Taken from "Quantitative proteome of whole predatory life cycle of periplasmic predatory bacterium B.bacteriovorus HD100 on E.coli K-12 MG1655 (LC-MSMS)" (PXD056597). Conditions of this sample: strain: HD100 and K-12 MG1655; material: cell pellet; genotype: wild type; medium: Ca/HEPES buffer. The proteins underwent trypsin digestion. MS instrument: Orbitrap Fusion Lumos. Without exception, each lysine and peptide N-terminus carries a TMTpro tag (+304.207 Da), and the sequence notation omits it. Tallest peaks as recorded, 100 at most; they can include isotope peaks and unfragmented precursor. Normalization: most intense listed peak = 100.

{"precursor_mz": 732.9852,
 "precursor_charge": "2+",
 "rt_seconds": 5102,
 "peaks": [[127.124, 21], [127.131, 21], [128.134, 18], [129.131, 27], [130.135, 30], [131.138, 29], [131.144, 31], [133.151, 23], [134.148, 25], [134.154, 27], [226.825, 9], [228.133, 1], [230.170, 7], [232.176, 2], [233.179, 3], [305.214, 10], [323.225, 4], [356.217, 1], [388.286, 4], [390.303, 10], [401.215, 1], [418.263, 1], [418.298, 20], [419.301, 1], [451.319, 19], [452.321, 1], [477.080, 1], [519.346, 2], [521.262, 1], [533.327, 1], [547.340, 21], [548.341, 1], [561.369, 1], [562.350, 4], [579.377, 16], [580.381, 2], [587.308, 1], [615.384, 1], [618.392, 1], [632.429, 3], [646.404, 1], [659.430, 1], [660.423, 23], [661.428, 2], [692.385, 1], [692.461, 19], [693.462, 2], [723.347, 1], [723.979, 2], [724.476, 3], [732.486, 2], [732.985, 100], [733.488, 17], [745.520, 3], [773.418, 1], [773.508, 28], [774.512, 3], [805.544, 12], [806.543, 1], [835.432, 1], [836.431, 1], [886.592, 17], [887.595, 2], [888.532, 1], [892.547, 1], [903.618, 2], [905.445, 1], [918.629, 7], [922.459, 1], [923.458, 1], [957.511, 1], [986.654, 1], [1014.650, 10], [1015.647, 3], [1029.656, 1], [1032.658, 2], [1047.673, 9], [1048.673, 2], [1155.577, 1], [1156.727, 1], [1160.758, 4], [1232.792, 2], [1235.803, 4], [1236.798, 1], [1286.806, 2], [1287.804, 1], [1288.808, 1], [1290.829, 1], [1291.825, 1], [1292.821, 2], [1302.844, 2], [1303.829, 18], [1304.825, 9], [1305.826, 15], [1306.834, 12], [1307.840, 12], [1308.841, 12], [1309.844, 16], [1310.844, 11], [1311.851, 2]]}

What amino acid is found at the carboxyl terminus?
K = lysine.

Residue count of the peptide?
Number of residues: 7.

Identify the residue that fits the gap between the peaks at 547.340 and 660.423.
Observed 113.083, residue mass 113.084, matched to leucine or isoleucine (L/I).

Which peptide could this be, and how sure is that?
1. IELLLQK, probability 95%

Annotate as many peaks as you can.
127.124 tag reporter, 127.131 tag reporter, 128.134 tag reporter, 129.131 tag reporter, 130.135 tag reporter, 131.138 tag reporter, 131.144 tag reporter, 133.151 tag reporter, 134.148 tag reporter, 134.154 tag reporter, 305.214 cleaved tag, 356.217 int. ELL, 390.303 a1, 418.298 b1, 419.301 b1 iso1, 451.319 y1, 452.321 y1 iso1, 519.346 a2, 547.340 b2, 548.341 b2 iso1, 561.369 y2-H2O, 562.350 y2-NH3, 579.377 y2, 580.381 y2 iso1, 632.429 a3, 660.423 b3, 661.428 b3 iso1, 692.461 y3, 693.462 y3 iso1, 723.979 parent-H2O(2+), 724.476 parent-NH3(2+), 732.985 parent(2+), 733.488 parent(2+) iso1, 773.508 b4, 774.512 b4 iso1, 805.544 y4, 806.543 y4 iso1, 886.592 b5, 887.595 b5 iso1, 918.629 y5, 986.654 a6, 1014.650 b6, 1015.647 b6 iso1, 1029.656 y6-H2O, 1047.673 y6, 1048.673 y6 iso1

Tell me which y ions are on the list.
y1, y2, y3, y4, y5 and y6.

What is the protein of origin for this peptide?
Ppx protein (ppx, Q6MMU8), residues 85 to 91; the same sequence is also encoded elsewhere (other genes: 1).

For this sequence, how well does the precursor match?
The m/z should be 732.9859 in theory, so the error is -1.0 ppm.